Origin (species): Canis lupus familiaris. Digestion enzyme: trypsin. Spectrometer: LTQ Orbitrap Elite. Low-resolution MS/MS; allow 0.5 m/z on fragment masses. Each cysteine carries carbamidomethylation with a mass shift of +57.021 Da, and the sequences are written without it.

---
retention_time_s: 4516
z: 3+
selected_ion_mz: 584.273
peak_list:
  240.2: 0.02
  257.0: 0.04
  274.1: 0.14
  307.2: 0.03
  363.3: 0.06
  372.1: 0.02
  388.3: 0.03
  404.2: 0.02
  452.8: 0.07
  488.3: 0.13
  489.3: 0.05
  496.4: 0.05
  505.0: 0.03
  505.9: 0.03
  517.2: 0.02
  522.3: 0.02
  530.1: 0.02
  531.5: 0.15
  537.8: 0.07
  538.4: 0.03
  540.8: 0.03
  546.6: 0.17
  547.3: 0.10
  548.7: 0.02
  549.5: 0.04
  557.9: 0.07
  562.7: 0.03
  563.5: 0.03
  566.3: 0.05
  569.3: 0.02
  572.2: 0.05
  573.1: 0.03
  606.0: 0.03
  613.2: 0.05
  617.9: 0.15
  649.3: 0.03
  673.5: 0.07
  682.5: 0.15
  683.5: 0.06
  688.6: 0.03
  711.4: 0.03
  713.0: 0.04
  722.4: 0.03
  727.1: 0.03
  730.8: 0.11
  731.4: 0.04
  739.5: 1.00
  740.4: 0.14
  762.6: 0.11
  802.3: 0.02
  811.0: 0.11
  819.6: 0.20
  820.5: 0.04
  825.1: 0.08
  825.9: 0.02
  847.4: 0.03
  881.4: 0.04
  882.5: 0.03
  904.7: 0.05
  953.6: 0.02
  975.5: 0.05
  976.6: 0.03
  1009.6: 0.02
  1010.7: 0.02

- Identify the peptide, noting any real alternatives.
  LCNECVAGSFHLSTR
Match confidence: firm

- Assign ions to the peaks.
  274.1 = b2+, 363.3 = y3+, 388.3 = b3+, 488.3 = y9++, 517.2 = b4+, 546.6 = y14+++, 617.9 = y11++, 682.5 = y12++, 730.8 = y13-H2O++ or y13-NH3++, 739.5 = y13++, 819.6 = y14++, 975.5 = y9+, 976.6 = y9+ isotope

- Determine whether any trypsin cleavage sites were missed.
  Zero missed sites.

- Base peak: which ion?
  Ion: y13++. m/z: 739.5. Corresponds to the last 13 residues (NECVAGSFHLSTR), charge 2+.

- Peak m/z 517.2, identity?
  The peak at m/z 517.2 belongs to b4+, i.e. the first 4 residues (LCNE), charge 1+.

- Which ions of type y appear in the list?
  y3, y9, y11, y12, y13 and y14.